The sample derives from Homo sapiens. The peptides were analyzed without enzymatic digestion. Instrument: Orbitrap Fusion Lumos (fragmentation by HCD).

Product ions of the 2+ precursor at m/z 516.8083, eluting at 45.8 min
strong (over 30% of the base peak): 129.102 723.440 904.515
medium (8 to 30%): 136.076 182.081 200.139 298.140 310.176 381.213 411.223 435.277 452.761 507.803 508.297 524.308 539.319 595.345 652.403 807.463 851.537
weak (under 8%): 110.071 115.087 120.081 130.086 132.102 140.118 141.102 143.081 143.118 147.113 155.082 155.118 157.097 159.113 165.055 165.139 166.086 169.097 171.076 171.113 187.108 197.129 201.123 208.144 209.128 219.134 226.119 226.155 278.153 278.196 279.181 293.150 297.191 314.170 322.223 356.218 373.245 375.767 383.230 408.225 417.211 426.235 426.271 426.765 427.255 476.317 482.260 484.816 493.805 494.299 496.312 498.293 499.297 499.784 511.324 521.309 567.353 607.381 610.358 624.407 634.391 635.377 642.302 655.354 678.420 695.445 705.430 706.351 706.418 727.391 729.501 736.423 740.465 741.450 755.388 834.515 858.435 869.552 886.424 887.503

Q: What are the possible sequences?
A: {"KPAELIAKY": "high, 99%"}

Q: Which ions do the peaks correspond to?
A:
182.081 → y1
310.176 → y2
381.213 → y3
494.299 → y4
607.381 → y5
736.423 → y6
807.463 → y7
904.515 → y8
452.761 → y8²⁺
226.155 → b2
297.191 → b3
426.235 → b4
539.319 → b5
652.403 → b6
723.440 → b7
851.537 → b8
426.271 → b8²⁺
293.150 → y2-NH3
208.144 → b2-H2O
209.128 → b2-NH3
279.181 → b3-H2O
408.225 → b4-H2O
521.309 → b5-H2O
634.391 → b6-H2O
635.377 → b6-NH3
705.430 → b7-H2O
706.418 → b7-NH3
834.515 → b8-NH3
511.324 → a5
624.407 → a6
695.445 → a7
507.803 → p-H2O²⁺
508.297 → p-NH3²⁺
141.102 → int(PA-CO)
169.097 → int(PA)
200.139 → int(AK)
298.140 → int(PAE)
314.170 → int(AEL)
356.218 → int(ELI)
411.223 → int(PAEL)
427.255 → int(AELI)
524.308 → int(PAELI)
595.345 → int(PAELIA)
136.076 → Imm-Y

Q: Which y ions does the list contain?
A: y1, y2, y3, y4, y5, y6, y7 and y8.

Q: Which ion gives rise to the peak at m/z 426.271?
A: m/z 426.271 is identified as b8²⁺, representing the first 8 residues (KPAELIAK), charge 2+.